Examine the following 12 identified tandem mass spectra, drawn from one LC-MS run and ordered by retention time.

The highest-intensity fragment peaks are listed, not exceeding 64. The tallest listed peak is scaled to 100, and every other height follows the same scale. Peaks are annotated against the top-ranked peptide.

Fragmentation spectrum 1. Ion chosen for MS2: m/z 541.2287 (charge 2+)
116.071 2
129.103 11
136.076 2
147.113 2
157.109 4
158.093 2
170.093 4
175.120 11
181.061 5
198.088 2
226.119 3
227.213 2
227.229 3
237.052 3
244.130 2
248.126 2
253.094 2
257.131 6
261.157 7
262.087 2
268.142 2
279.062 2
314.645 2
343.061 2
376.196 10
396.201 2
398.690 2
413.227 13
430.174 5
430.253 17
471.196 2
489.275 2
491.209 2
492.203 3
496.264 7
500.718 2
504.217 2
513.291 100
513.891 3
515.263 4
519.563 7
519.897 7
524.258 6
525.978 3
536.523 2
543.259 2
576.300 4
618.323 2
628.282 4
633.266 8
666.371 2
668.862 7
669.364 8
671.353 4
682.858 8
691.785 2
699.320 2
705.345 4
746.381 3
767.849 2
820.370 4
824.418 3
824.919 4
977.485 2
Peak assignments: 147.113 y1; 261.157 y2; 576.300 y5; 705.345 y6; 820.370 y7; 262.087 b2; 129.103 y1-H2O; 244.130 y2-NH3; 198.088 b2-CH4SO
Proposed peptide: NM[Oxidation]DESIDNK (good)
Chemical formula: C41H68N12O20S
Bond coverage: 5 of 8
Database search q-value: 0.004
Species: Danio rerio

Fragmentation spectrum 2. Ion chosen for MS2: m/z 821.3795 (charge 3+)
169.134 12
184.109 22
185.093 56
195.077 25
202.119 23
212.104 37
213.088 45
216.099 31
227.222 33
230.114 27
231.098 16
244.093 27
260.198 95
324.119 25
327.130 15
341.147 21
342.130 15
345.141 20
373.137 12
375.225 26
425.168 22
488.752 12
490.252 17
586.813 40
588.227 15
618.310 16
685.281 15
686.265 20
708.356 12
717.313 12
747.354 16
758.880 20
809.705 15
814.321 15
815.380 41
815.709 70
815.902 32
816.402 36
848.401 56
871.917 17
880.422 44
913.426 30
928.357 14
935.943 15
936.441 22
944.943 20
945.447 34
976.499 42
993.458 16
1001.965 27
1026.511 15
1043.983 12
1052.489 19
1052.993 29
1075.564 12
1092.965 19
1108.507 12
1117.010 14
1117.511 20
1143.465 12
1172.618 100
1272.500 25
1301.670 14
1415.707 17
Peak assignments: 260.198 y2; 375.225 y3; 490.252 y4; 618.310 y5; 747.354 y6; 848.401 y7; 976.499 y8; 488.752 y8++; 1075.564 y9; 1172.618 y10; 586.813 y10++; 1301.670 y11; 1415.707 y12; 708.356 y12++; 758.880 y13++; 815.902 y14++; 880.422 y15++; 944.943 y16++; 1001.965 y17++; 1052.489 y18++; 1117.010 y19++; 230.114 b2; 871.917 y15-NH3++; 935.943 y16-H2O++; 993.458 y17-NH3++; 1043.983 y18-NH3++; 1108.507 y19-NH3++; 212.104 b2-H2O; 213.088 b2-NH3; 341.147 b3-H2O; 342.130 b3-NH3; 685.281 b6-H2O; 686.265 b6-NH3; 814.321 b7-H2O; 1143.465 b10-H2O; 1272.500 b11-H2O; 1092.965 b19-H2O++; 202.119 a2; 815.380 precursor-H2O+++; 815.709 precursor-NH3+++; 216.099 internal-TN; 231.098 internal-TE; 244.093 internal-NE; 327.130 internal-ETN-H2O; 345.141 internal-ETN; 373.137 internal-NEE; 816.402 y14++ isotope; 936.441 y16-H2O++ isotope; 945.447 y16++ isotope; 1052.993 y18++ isotope; 1117.511 y19++ isotope
Proposed peptide: QTETNEENTNEPVKTEQDDLK (firm)
Chemical formula: C99H160N28O45
Bond coverage: 18 of 20
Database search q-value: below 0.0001
Species: Danio rerio

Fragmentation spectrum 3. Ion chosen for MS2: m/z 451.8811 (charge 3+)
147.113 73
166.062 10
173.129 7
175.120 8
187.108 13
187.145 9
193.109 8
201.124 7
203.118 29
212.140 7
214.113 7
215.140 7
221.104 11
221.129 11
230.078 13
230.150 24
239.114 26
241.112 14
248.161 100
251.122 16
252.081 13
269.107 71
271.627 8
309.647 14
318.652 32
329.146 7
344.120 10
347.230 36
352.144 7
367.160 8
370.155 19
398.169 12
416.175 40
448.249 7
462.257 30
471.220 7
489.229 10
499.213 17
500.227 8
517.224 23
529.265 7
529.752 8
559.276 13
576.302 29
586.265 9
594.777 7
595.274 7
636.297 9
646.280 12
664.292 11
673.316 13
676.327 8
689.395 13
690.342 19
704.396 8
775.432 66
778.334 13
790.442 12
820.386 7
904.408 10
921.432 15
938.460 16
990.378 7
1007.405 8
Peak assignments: 147.113 y1; 248.161 y2; 347.230 y3; 462.257 y4; 576.302 y5; 690.342 y6; 938.460 y8; 416.175 b3; 517.224 b4; 664.292 b5; 778.334 b6; 1007.405 b8; 230.150 y2-H2O; 559.276 y5-NH3; 673.316 y6-NH3; 820.386 y7-NH3; 921.432 y8-NH3; 529.752 y9-NH3++; 594.777 y10-H2O++; 595.274 y10-NH3++; 398.169 b3-H2O; 499.213 b4-H2O; 646.280 b5-H2O; 990.378 b8-NH3; 251.122 a2; 489.229 a4; 636.297 a5; 173.129 internal-VT-CO; 201.124 internal-VT; 221.104 internal-HT-H2O; 230.078 internal-ND; 239.114 internal-HT; 241.112 internal-MH-CO; 269.107 internal-MH; 329.146 internal-NDV; 344.120 internal-NND; 352.144 internal-MHT-H2O; 370.155 internal-MHT; 500.227 internal-HTFN
Proposed peptide: FMHTFNNDVTK (firm)
Chemical formula: C60H88N16O18S
Bond coverage: 8 of 10
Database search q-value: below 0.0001
Species: Danio rerio

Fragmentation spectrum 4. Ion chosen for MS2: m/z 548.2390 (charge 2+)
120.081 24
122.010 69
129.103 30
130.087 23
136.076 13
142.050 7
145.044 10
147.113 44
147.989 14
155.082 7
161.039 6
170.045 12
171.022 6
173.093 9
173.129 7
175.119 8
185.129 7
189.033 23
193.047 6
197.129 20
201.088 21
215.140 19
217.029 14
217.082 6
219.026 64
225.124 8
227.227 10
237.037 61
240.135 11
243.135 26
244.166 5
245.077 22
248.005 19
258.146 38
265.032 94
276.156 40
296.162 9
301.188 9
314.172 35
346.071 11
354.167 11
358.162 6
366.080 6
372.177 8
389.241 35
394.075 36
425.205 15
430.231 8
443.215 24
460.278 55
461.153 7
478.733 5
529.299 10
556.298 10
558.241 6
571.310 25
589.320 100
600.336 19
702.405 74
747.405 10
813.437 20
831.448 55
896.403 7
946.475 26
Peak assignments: 147.113 y1; 276.156 y2; 389.241 y3; 460.278 y4; 589.320 y5; 702.405 y6; 831.448 y7; 946.475 y8; 265.032 b2; 394.075 b3; 129.103 y1-H2O; 130.087 y1-NH3; 258.146 y2-H2O; 571.310 y5-H2O; 813.437 y7-H2O; 122.010 a1; 237.037 a2; 366.080 a3; 173.093 internal-EA-CO; 185.129 internal-AL; 201.088 internal-EA; 215.140 internal-EI-CO; 217.082 internal-DE-CO; 225.124 internal-EI-H2O; 243.135 internal-EI; 245.077 internal-DE; 296.162 internal-IEA-H2O; 314.172 internal-IEA; 354.167 internal-EIE-H2O; 358.162 internal-DEI; 372.177 internal-EIE; 443.215 internal-EIEA
Proposed peptide: C[+45.9877]DEIEALEK (good)
Species: Danio rerio

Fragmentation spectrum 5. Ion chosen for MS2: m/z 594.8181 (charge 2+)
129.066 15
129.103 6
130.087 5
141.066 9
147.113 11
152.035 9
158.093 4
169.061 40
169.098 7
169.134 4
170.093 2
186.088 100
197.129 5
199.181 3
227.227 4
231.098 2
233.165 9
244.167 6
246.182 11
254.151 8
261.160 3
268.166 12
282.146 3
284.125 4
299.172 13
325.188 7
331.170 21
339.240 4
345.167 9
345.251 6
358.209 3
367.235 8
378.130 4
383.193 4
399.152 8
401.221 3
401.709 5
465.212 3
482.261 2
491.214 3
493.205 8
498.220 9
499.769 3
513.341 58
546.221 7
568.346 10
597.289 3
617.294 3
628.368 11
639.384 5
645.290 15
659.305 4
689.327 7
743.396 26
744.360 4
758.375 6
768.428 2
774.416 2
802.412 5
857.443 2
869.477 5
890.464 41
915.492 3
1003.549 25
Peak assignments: 147.113 y1; 246.182 y2; 345.251 y3; 513.341 y5; 628.368 y6; 743.396 y7; 890.464 y8; 1003.549 y9; 186.088 b2; 299.172 b3; 129.103 y1-H2O; 130.087 y1-NH3; 169.061 b2-NH3; 282.146 b3-NH3; 158.093 a2; 169.098 internal-PA; 233.165 internal-LF-CO; 261.160 internal-LF; 268.166 internal-PAV; 284.125 internal-DPA; 367.235 internal-PAVV; 378.130 internal-FDD; 383.193 internal-DPAV; 399.152 internal-DDPA; 491.214 internal-LFDD
Proposed peptide: GQLFDDPAVVK (firm)
Chemical formula: C54H85N13O17
Bond coverage: 8 of 10
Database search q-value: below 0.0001
Species: Danio rerio

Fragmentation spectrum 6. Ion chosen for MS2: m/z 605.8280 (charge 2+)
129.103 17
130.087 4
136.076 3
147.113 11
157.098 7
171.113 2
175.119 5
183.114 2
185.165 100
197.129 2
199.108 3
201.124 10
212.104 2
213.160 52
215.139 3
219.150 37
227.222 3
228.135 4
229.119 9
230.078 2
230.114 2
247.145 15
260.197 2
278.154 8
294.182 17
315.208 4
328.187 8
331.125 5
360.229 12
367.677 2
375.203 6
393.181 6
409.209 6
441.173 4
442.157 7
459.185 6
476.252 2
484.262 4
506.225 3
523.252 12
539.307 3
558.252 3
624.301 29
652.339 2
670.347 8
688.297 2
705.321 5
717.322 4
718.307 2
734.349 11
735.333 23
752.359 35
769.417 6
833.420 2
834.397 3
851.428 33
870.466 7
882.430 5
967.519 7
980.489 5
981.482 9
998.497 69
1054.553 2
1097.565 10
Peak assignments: 147.113 y1; 294.182 y2; 409.209 y3; 523.252 y4; 624.301 y5; 752.359 y6; 851.428 y7; 998.497 y8; 1097.565 y9; 213.160 b2; 360.229 b3; 129.103 y1-H2O; 130.087 y1-NH3; 506.225 y4-NH3; 734.349 y6-H2O; 735.333 y6-NH3; 367.677 y6-H2O++; 833.420 y7-H2O; 834.397 y7-NH3; 980.489 y8-H2O; 185.165 a2; 212.104 internal-QT-H2O; 219.150 internal-VF-CO; 228.135 internal-VQ; 230.078 internal-ND; 230.114 internal-QT; 247.145 internal-VF; 331.125 internal-TND; 375.203 internal-FVQ; 459.185 internal-QTND; 476.252 internal-FVQT
Proposed peptide: IVFVQTNDFK (firm)
Chemical formula: C57H87N13O16
Bond coverage: 9 of 9
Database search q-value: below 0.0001
Species: Danio rerio

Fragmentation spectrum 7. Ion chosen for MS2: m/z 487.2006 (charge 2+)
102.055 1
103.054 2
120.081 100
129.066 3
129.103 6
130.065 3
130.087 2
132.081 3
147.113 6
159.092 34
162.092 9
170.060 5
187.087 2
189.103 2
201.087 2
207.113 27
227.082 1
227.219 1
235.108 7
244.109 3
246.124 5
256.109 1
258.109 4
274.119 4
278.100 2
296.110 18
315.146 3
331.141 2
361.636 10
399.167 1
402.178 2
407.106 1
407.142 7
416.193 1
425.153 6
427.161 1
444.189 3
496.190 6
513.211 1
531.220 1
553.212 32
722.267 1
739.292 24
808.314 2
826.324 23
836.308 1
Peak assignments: 147.113 y1; 296.110 y2; 425.153 y3; 496.190 y4; 553.212 y5; 739.292 y6; 826.324 y7; 235.108 b2; 129.103 y1-H2O; 130.087 y1-NH3; 278.100 y2-H2O; 407.142 y3-H2O; 722.267 y6-NH3; 361.636 y6-NH3++; 808.314 y7-H2O; 207.113 a2; 129.066 internal-GA; 201.087 internal-AE; 244.109 internal-WG; 246.124 internal-SW-CO; 256.109 internal-SW-H2O; 258.109 internal-GAE; 274.119 internal-SW; 315.146 internal-WGA; 331.141 internal-SWG; 402.178 internal-SWGA; 407.106 internal-GAEC[+45.9877]; 444.189 internal-WGAE; 102.055 immonium E; 120.081 immonium F; 159.092 immonium W
Proposed peptide: FSWGAEC[+45.9877]K (good)

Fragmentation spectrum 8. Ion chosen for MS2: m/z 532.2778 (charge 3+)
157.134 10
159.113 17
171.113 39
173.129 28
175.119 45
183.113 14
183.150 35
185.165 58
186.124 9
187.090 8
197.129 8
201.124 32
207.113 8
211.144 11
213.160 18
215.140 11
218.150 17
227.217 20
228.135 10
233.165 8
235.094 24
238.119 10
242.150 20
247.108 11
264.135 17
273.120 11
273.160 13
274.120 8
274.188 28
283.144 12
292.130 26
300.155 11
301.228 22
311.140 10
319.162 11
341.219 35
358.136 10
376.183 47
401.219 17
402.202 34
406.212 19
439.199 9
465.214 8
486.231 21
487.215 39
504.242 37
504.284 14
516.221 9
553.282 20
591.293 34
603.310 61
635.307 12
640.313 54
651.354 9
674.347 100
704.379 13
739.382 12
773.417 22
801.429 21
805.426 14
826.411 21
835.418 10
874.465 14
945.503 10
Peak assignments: 218.150 y2; 406.212 y4; 553.282 y5; 640.313 y6; 739.382 y7; 826.411 y8; 171.113 b2; 341.219 b4; 201.124 y2-NH3
Proposed peptide: VALGPTTESVSFGMAK (firm)
Chemical formula: C70H115N17O23S
Bond coverage: 8 of 15
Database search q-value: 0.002
Species: Danio rerio

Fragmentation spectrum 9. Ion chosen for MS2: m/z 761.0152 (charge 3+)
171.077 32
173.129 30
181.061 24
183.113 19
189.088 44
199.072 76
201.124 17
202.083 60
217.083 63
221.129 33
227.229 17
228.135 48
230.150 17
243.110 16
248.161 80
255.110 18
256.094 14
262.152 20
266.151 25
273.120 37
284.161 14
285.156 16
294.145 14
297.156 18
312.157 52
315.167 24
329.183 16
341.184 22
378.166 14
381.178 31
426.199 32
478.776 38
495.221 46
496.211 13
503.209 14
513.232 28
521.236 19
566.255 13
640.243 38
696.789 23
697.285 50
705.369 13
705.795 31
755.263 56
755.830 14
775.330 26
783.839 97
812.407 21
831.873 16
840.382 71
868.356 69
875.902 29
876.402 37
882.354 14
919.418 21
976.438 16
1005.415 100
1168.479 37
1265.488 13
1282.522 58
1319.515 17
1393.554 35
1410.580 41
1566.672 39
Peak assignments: 248.161 y2; 640.243 y5; 868.356 y7; 1005.415 y8; 503.209 y8++; 1168.479 y9; 1282.522 y10; 1410.580 y11; 705.795 y11++; 1566.672 y13; 783.839 y13++; 840.382 y14++; 875.902 y15++; 919.418 y16++; 976.438 y17++; 217.083 b2; 230.150 y2-H2O; 1265.488 y10-NH3; 1393.554 y11-NH3; 696.789 y11-H2O++; 697.285 y11-NH3++; 775.330 y13-NH3++; 831.873 y14-NH3++; 199.072 b2-H2O; 312.157 b3-H2O; 426.199 b4-H2O; 513.232 b5-H2O; 189.088 a2; 173.129 internal-SL-CO; 183.113 internal-SL-H2O; 201.124 internal-SL; 202.083 internal-NS; 228.135 internal-LN; 243.110 internal-QN; 255.110 internal-NSA-H2O; 273.120 internal-NSA; 285.156 internal-GVQ; 297.156 internal-SLN-H2O; 315.167 internal-SLN; 329.183 internal-SALG; 876.402 y15++ isotope
Proposed peptide: ESLNSALGVQNYHLDC[+45.9877]NETK (good)
Species: Danio rerio

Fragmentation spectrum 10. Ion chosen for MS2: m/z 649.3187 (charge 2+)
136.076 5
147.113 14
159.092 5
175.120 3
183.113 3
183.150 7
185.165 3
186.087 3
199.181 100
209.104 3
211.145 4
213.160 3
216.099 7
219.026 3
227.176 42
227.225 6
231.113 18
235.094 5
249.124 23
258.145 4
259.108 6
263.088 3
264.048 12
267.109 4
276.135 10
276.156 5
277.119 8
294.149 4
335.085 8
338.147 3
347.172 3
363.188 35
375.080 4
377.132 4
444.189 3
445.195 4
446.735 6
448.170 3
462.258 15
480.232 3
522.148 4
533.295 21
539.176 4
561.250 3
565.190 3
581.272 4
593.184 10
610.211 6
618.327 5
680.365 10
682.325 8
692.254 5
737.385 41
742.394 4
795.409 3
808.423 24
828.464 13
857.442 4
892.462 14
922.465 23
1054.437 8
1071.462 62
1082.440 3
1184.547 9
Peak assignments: 147.113 y1; 276.156 y2; 363.188 y3; 462.258 y4; 533.295 y5; 680.365 y6; 737.385 y7; 808.423 y8; 922.465 y9; 1071.462 y10; 1184.547 y11; 227.176 b2; 561.250 b5; 258.145 y2-H2O; 1054.437 y10-NH3; 199.181 a2; 186.087 internal-NA; 235.094 internal-LC[+45.9877]-CO; 263.088 internal-LC[+45.9877]; 264.048 internal-C[+45.9877]N; 276.135 internal-AGF; 335.085 internal-C[+45.9877]NA; 347.172 internal-AGFA; 377.132 internal-LC[+45.9877]N; 448.170 internal-LC[+45.9877]NA
Proposed peptide: LLC[+45.9877]NAGFAVSEK (good)

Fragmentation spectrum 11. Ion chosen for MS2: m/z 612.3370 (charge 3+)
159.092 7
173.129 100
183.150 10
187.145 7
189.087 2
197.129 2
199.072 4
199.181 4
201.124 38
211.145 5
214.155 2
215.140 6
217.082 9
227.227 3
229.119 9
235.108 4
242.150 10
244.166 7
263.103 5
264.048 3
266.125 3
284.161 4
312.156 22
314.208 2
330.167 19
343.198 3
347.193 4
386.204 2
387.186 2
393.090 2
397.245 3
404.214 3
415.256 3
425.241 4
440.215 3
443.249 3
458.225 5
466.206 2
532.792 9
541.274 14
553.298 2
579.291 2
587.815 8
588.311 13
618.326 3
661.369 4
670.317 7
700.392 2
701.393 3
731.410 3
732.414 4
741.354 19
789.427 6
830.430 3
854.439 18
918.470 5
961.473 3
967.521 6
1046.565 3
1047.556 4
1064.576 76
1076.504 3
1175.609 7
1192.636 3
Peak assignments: 404.214 y3; 541.274 y4; 670.317 y5; 741.354 y6; 854.439 y7; 967.521 y8; 1064.576 y9; 532.792 y9++; 1192.636 y10; 201.124 b2; 314.208 b3; 386.204 y3-H2O; 387.186 y3-NH3; 1046.565 y9-H2O; 1047.556 y9-NH3; 1175.609 y10-NH3; 587.815 y10-H2O++; 588.311 y10-NH3++; 173.129 a2; 183.150 internal-PI-CO; 187.145 internal-TL-CO; 189.087 internal-DT-CO; 197.129 internal-TL-H2O; 199.072 internal-DT-H2O; 211.145 internal-PI; 214.155 internal-LQ-CO; 215.140 internal-TL; 217.082 internal-DT; 229.119 internal-ID; 242.150 internal-LQ; 266.125 internal-HQ; 312.156 internal-IDT-H2O; 330.167 internal-IDT; 343.198 internal-TLQ; 443.249 internal-LIDT; 458.225 internal-DTLQ; 466.206 internal-AEHQ; 661.369 internal-PIIAEH
Proposed peptide: SLIDTLQPIIAEHQEK (firm)
Chemical formula: C81H135N21O27
Bond coverage: 10 of 15
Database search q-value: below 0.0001

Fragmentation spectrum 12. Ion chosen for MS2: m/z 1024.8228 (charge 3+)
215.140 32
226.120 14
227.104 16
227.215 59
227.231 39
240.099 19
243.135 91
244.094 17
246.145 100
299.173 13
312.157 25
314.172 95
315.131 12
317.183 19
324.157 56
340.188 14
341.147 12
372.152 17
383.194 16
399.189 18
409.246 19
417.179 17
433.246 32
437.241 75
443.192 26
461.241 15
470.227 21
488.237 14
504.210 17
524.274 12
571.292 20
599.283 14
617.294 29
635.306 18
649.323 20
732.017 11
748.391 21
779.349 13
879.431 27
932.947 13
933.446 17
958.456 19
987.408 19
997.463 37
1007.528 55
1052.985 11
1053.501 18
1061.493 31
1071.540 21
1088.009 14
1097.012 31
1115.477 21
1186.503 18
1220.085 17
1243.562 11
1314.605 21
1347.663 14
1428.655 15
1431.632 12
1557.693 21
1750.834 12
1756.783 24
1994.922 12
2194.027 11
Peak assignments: 246.145 y2; 317.183 y3; 1431.632 y14; 243.135 b2; 314.172 b3; 461.241 b4; 635.306 b6; 958.456 b9; 1071.540 b10; 1314.605 b25++; 299.173 y3-H2O; 617.294 b6-H2O; 215.140 a2; 433.246 a4; 312.157 internal-PDV; 315.131 internal-ANE; 324.157 internal-PPE; 340.188 internal-PEL; 341.147 internal-PQD; 372.152 internal-NEQ; 437.241 internal-PPEL; 443.192 internal-ANEQ; 571.292 internal-PDVMK; 649.323 internal-PPELPD
Proposed peptide: IEAFSSPPELPDVMKPQDSGSTANEQAVQ (good)
Chemical formula: C131H206N34O49S
Bond coverage: 10 of 28
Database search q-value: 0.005
Species: Danio rerio

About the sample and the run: Species sampled: Danio rerio. Enzymatic digestion was performed using trypsin. Fragmentation = HCD.